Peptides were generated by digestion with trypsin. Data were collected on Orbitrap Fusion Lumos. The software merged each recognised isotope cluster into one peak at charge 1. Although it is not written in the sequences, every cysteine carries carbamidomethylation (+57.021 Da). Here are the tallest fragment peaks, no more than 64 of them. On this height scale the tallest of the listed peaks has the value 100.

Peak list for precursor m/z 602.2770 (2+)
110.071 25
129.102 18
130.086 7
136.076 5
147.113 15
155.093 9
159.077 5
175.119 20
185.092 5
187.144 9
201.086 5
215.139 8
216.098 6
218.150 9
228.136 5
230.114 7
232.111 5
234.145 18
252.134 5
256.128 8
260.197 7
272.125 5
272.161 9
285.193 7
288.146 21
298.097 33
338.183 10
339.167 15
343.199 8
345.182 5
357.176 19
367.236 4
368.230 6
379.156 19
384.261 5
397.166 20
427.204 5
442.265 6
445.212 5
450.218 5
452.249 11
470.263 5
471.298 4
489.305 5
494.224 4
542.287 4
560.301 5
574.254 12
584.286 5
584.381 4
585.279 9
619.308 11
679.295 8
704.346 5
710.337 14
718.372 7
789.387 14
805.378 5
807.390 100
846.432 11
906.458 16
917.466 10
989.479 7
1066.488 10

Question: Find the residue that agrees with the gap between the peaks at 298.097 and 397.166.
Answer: Peak-to-peak difference 99.069; matches valine (V), residue mass 99.068.

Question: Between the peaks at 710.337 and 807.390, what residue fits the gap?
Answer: The residue matching the gap of 97.053 is proline (P), residue mass 97.053.

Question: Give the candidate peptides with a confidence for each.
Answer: HCVPPYSESK, probability 99%

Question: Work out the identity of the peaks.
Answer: 110.07: imm(H), 129.10: y(1)-18, 130.09: y(1)-17, 136.08: imm(Y), 147.11: y(1), 234.15: y(2), 298.10: b(2), 345.18: y(3)-18, 379.16: b(3)-18, 397.17: b(3), 445.21: int. PPYS, 450.22: y(4), 574.25: int. PPYSE, 710.34: y(6), 789.39: y(7)-18, 807.39: y(7), 906.46: y(8), 1066.49: y(9)

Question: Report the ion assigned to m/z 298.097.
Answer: The peak at m/z 298.097 is the ion b(2), which here means the first 2 residues (HC), charge 1+.

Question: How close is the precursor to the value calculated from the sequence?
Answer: Taking 602.2768 as the calculated m/z, the error equals +0.4 ppm.

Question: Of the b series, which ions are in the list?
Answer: b2 and b3.